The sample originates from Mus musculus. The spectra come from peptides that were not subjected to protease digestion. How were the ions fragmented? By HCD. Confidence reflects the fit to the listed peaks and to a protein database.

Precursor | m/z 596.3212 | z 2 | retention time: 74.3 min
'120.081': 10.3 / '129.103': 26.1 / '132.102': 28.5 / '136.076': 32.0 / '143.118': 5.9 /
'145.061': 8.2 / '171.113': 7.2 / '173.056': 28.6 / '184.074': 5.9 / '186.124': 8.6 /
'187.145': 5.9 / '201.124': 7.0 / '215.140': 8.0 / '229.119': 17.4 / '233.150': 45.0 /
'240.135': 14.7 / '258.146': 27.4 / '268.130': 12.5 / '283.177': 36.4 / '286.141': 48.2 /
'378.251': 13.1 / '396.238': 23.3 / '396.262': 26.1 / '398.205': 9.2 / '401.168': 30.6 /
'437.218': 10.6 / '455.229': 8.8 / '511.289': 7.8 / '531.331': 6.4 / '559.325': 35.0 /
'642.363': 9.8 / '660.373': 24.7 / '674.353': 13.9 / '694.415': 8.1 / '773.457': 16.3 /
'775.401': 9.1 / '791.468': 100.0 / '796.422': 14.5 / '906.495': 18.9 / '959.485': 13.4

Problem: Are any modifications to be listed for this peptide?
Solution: No, none.

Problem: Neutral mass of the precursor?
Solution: The expression (m/z − 1.00728) × 2 evaluates to 1190.628 Da.

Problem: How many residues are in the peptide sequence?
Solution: Peptide length = 11 residues.

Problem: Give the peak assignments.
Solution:
mz,ion
132.102,y_1
233.150,y_2
694.415,y_6
791.468,y_7
396.238,y_7 2+
906.495,y_8
173.056,b_2
286.141,b_3
401.168,b_4
796.422,b_8
959.485,b_9
215.140,y_2-H2O
773.457,y_7-H2O
268.130,b_3-H2O
145.061,a_2
258.146,a_3
143.118,int(GL-CO)
171.113,int(GL)
186.124,int(GK)
201.124,int(LD-CO)
229.119,int(LD)
283.177,int(PGK)
396.262,int(PGKL)
398.205,int(DPGK)
559.325,int(PGKLY)
660.373,int(PGKLYT)
136.076,imm(Y)

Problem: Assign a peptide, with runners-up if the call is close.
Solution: DGLDPGKLYTL
ID confidence: firm, 99%

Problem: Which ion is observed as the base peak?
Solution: mz=791.468; ion=y_7; description=the last 7 residues (PGKLYTL), charge 1+

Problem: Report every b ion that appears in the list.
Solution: b2, b3, b4, b8 and b9.

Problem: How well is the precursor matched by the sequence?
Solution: Theory gives m/z 596.3164; the error is then +8.0 ppm.